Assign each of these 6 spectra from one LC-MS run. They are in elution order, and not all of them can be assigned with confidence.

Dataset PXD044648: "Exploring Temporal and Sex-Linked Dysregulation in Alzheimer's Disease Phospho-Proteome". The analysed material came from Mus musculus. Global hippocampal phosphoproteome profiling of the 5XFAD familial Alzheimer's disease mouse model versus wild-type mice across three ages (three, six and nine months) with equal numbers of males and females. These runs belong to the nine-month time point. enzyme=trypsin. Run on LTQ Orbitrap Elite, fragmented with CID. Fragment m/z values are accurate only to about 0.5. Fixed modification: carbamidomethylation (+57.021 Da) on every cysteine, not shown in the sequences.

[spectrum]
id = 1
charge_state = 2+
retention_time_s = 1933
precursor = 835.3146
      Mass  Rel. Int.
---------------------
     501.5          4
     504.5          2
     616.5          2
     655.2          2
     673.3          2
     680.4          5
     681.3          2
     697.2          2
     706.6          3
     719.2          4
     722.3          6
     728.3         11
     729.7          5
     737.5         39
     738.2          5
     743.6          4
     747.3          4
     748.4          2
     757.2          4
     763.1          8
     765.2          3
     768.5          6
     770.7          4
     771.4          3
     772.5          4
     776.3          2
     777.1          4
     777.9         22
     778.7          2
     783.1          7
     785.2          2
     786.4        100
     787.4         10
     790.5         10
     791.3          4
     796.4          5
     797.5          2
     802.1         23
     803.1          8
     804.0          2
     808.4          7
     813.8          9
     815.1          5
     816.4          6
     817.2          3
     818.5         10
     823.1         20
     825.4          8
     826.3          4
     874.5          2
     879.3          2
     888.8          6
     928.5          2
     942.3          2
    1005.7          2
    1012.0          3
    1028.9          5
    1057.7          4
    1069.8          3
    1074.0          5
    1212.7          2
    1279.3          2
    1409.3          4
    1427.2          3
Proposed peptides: {"DKKES[+79.9663]TDES[+79.9663]EVDK": "45%", "DKKES[+79.9663]T[+79.9663]DESEVDK": "20%", "DKKEST[+79.9663]DES[+79.9663]EVDK": "15%"}
The fragments leave the site open.
Ions assigned for the first candidate:
mz,ion
777.9,y12++

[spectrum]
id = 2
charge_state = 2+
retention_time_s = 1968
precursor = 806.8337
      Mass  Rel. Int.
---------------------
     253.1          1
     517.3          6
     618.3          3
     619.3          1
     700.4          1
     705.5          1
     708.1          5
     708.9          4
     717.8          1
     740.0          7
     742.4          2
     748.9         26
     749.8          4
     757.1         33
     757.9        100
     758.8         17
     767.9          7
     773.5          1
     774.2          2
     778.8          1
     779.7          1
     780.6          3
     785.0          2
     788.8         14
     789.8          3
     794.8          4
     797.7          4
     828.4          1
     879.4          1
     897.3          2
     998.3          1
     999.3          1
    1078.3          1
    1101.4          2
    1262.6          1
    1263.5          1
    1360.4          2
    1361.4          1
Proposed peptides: {"HDTSASTQS[+79.9663]TPASSR": "65%", "HDTSASTQST[+79.9663]PASSR": "10%", "HDTSAS[+79.9663]TQSTPASSR": "5%"}
The fragments leave the site open.
Ions assigned for the first candidate:
mz,ion
517.3,y5
618.3,y6 +T
1101.4,y10
1360.4,y13 +TSA
1262.6,y13-H3PO4
897.3,b9-H3PO4
998.3,b10-H3PO4
757.9,parent-H3PO4++
797.7,parent-H2O++
619.3,y6 M+1
1361.4,y13 M+1

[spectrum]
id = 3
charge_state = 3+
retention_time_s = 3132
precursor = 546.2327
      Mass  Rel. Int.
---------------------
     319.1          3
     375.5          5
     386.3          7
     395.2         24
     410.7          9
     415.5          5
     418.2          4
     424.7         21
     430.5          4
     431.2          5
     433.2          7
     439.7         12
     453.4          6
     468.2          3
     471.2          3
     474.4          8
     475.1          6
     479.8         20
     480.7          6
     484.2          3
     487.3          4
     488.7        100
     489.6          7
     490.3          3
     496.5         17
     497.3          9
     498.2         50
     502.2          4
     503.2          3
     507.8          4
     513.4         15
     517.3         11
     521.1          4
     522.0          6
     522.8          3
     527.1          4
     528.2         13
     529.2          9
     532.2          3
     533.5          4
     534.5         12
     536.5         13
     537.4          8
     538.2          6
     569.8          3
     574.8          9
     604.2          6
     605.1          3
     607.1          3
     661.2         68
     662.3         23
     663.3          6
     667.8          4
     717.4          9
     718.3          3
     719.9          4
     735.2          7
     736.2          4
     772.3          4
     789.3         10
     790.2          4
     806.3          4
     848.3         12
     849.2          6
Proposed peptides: {"S[+79.9663]HSLDDLQGDADVGK": "75%", "SHS[+79.9663]LDDLQGDADVGK": "25%"}
The fragments leave the site open.
Ions assigned for the first candidate:
mz,ion
418.2,y4
604.2,y6 +DA
661.2,y7 +G
789.3,y8 +Q
395.2,y8++
735.2,b6
848.3,b7 +L
424.7,b7++
488.7,b8++ +Q
517.3,b9++ +G
574.8,b10++ +D
717.4,b13++ +ADV
319.1,b6-H3PO4++
439.7,b8-H3PO4++
479.8,b8-H2O++
468.2,b9-H3PO4++
605.1,y6 M+1
662.3,y7 M+1
736.2,b6 M+1
790.2,y8 M+1
849.2,b7 M+1

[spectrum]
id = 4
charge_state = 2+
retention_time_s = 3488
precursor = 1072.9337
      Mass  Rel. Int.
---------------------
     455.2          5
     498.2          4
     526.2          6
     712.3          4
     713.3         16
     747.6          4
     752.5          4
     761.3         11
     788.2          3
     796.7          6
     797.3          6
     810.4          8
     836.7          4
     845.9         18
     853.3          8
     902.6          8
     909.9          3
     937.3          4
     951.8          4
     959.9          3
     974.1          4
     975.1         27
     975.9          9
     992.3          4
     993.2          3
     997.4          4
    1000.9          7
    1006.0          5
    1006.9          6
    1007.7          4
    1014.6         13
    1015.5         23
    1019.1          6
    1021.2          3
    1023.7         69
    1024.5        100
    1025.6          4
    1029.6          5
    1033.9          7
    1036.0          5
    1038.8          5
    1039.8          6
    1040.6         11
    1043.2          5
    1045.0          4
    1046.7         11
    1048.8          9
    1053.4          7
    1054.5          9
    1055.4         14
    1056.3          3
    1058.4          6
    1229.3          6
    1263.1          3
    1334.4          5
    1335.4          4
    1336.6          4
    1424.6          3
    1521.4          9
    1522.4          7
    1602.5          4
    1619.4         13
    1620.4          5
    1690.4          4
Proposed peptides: {"DIILAPES[+79.9663]CEGS[+79.9663]PSSAHSK": "80%"}
Ions assigned:
mz,ion
713.3,y7
937.3,y9 +GS[+79.9663]
1619.4,y14
810.4,y14++
1690.4,y15 +A
845.9,y15++
902.6,y16++ +L
1015.5,y18++ +II
455.2,b4
526.2,b5 +A
1424.6,y13-H3PO4
1521.4,y14-H3PO4
1602.5,y14-NH3
761.3,y14-H3PO4++
853.3,y16-H3PO4++
909.9,y17-H3PO4++
1334.4,b12-H3PO4
498.2,a5
1023.7,parent-H3PO4++
1335.4,b12-H3PO4 M+1
1620.4,y14 M+1

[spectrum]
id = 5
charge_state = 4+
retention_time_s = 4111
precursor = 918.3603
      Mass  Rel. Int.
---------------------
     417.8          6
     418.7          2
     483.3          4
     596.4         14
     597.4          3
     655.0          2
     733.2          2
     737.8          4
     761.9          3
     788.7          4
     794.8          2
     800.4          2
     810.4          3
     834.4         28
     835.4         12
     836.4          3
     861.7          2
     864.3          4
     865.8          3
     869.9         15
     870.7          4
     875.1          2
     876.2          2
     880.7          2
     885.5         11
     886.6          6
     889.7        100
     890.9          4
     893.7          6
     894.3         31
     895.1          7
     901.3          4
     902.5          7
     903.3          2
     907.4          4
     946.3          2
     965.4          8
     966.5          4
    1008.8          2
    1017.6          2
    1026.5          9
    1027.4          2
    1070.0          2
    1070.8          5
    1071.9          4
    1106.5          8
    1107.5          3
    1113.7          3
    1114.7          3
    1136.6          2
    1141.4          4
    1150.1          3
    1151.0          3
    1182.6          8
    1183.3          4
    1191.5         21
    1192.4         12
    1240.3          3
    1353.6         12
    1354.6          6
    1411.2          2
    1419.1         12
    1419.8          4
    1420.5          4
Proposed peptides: {"GPSSQEDESGGLEDS[+79.9663]PDRGACST[+79.9663]PEMPQFESVK": "15%", "GPSS[+79.9663]QEDESGGLEDSPDRGACST[+79.9663]PEMPQFESVK": "15%", "GPS[+79.9663]SQEDESGGLEDSPDRGACST[+79.9663]PEMPQFESVK": "15%", "GPSSQEDESGGLEDS[+79.9663]PDRGACS[+79.9663]TPEMPQFESVK": "10%"}
The fragments leave the site open.
Ions assigned for the first candidate:
mz,ion
834.4,y7
965.4,y8 +M
1191.5,y10 +PE
596.4,y10++
1026.5,b20++
1106.5,b21++ +C
1353.6,b25++
1419.1,b26++ +M
894.3,parent-H3PO4++++
966.5,y8 M+1
1192.4,y10 M+1

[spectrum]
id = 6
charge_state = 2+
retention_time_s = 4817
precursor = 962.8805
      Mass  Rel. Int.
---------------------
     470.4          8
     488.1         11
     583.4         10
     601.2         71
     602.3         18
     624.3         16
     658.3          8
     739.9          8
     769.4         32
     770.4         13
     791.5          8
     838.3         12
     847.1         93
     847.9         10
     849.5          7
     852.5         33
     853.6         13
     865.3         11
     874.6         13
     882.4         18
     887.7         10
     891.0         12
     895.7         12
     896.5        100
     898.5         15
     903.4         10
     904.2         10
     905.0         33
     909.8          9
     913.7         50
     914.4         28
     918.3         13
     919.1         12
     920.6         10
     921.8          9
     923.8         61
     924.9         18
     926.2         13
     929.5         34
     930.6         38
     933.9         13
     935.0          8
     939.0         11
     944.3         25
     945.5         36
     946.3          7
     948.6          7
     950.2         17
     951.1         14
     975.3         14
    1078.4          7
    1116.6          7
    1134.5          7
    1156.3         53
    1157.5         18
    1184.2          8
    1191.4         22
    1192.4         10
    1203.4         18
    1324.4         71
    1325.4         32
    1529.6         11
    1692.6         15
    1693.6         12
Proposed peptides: {"ILDQMPAT[+79.9663]PSS[+79.9663]PMYVD": "95%"}
Ions assigned:
mz,ion
624.3,y5
975.3,y8 +PSS[+79.9663]
1156.3,y9 +T[+79.9663]
1324.4,y11 +PA
470.4,b4
601.2,b5 +M
769.4,b7 +PA
1134.5,b10 +T[+79.9663]PS
1529.6,b13 +S[+79.9663]PM
1692.6,b14 +Y
583.4,b5-H2O
852.5,b8-H3PO4
1116.6,b10-H2O
1203.4,b11-H3PO4
913.7,parent-H3PO4++
602.3,b5 M+1
770.4,b7 M+1
853.6,b8-H3PO4 M+1
1157.5,y9 M+1
1325.4,y11 M+1
1693.6,b14 M+1